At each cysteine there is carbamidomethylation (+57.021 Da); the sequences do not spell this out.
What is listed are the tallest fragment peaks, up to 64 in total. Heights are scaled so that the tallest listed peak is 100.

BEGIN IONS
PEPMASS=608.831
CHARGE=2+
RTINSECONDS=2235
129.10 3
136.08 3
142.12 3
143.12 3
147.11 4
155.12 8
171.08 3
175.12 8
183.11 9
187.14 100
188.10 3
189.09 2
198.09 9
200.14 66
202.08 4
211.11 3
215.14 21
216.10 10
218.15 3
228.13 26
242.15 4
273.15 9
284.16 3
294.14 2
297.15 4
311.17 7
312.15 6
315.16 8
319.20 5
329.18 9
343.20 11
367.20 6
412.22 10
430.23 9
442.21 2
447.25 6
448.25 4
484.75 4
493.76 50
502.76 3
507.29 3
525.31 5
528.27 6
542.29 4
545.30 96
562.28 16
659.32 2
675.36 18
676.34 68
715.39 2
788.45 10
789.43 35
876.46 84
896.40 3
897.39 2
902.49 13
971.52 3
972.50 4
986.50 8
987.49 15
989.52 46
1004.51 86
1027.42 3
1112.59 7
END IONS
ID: NLSNLIDQTAK
Est. probability: 99%
Next best: none
Modified residues: none
Calculated mass: 1215.6459 Da
Intensity explained: 26%
Bonds covered: 9 of 10
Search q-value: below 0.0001
Source protein: Centromere/kinetochore protein zw10 homolog (czw-1, Q19642)
Residues: 63-73
Organism: Caenorhabditis elegans
Observed mass: 1215.647 Da
Explained peaks: 129.10 (y(1)-H2O) | 147.11 (y(1)) | 200.14 (a(2)) | 211.11 (b(2)-NH3) | 218.15 (y(2)) | 228.13 (b(2)) | 297.15 (b(3)-H2O) | 315.16 (b(3)) | 319.20 (y(3)) | 329.18 (y(6)-H2O²⁺) | 430.23 (y(4)-NH3) | 447.25 (y(4)) | 542.29 (b(5)) | 562.28 (y(5)) | 675.36 (y(6)) | 788.45 (y(7)) | 902.49 (y(8)) | 971.52 (y(9)-H2O) | 972.50 (y(9)-NH3) | 989.52 (y(9))

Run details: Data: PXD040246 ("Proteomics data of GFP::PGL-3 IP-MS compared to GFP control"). Sampled organism(s): Caenorhabditis elegans. Conditions of this sample: material: embryos; treatment: heat stress (26 °C); extract: GFP-Trap immunoprecipitation. Digestion of the proteins employed trypsin. Precursors were fragmented using HCD; instrument: Orbitrap Exploris 480.